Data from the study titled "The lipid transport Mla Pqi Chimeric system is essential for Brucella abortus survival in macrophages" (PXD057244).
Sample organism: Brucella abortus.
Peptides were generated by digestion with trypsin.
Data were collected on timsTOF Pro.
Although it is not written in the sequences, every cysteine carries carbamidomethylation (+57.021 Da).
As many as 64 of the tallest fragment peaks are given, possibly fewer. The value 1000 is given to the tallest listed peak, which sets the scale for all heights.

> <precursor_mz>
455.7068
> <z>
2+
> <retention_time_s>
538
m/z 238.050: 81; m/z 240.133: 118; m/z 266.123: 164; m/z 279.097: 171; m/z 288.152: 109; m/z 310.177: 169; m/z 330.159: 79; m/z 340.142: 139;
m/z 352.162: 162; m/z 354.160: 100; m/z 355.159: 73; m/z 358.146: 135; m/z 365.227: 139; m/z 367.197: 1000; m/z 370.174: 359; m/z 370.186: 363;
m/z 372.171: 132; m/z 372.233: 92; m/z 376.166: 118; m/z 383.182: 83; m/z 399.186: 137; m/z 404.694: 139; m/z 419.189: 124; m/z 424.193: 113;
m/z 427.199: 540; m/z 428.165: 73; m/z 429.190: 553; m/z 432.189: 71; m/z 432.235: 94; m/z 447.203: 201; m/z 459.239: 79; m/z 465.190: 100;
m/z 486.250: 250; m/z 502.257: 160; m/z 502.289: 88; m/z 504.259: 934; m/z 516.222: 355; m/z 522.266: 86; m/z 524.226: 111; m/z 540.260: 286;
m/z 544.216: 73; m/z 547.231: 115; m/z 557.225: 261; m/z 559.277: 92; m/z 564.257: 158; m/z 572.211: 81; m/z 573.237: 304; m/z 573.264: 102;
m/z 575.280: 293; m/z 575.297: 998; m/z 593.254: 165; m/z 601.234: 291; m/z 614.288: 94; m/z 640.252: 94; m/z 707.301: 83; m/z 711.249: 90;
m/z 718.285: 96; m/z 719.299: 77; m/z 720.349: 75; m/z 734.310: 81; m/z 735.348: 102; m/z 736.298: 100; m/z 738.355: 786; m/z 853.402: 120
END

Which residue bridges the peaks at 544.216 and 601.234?
Gap 57.018: glycine (G), residue mass 57.021.

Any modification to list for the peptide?
None to report.

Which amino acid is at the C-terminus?
Lysine (K)

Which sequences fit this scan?
1. GDYAHGYK	99%

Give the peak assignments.
367.197: y3 | 575.297: y5 | 504.259: y4 | 738.355: y6 | 429.190: int YAHG | 427.199: y7++ | 516.222: a5 | 601.234: b6 | 486.250: y4-H2O | 310.177: y2 | 372.171: int YAH | 288.152: y5++ | 544.216: b5